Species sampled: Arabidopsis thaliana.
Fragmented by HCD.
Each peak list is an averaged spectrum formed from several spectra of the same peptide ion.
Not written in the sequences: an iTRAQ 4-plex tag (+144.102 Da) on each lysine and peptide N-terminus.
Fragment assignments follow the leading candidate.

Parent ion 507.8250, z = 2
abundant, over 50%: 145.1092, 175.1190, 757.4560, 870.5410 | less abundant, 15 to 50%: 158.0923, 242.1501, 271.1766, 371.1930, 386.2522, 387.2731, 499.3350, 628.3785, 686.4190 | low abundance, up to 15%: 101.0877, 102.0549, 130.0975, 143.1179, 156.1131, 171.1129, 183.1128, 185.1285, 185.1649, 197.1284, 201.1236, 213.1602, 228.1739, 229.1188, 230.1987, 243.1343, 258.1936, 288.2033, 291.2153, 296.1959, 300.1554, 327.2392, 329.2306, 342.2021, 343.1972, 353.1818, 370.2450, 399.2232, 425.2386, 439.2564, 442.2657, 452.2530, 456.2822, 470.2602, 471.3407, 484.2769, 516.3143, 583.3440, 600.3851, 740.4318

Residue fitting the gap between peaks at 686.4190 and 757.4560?
The match is alanine (A): gap 71.0370, residue mass 71.0371.

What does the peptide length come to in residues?
Length: 8 residues.

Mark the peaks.
y1 = 175.1190, y2 = 288.2033, y3 = 387.2731, y4 = 516.3143, y6 = 686.4190, y7 = 757.4560, b1 = 258.1936, b2 = 329.2306, b3 = 386.2522, b4 = 499.3350, b5 = 628.3785, y1-NH3 = 158.0923, y2-NH3 = 271.1766, y3-NH3 = 370.2450, y7-NH3 = 740.4318, a1 = 230.1987, a4 = 471.3407, a5 = 600.3851, internal GL-CO = 143.1179, internal GL = 171.1129, internal VL-CO = 185.1649, internal EV-CO = 201.1236, internal VL = 213.1602, internal EV = 229.1188, internal AGL = 242.1501, internal LE = 243.1343, internal GLE = 300.1554, internal LEV = 342.2021, internal AGLE = 371.1930, internal GLEV = 399.2232, immonium E = 102.0549, cleaved tag = 145.1092

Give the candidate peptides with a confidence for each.
IAGLEVLR [99%]

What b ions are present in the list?
b1, b2, b3, b4 and b5.

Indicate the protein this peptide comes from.
Heat shock 70 kDa protein 7, chloroplastic (HSP70-7, Q9LTX9), residues 236 to 243; it is shared, with other genes numbering 1.

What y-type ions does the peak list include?
y1, y2, y3, y4, y6 and y7.

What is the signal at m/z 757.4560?
m/z: 757.4560 | Ion: y7 | Description: the last 7 residues (AGLEVLR), charge 1+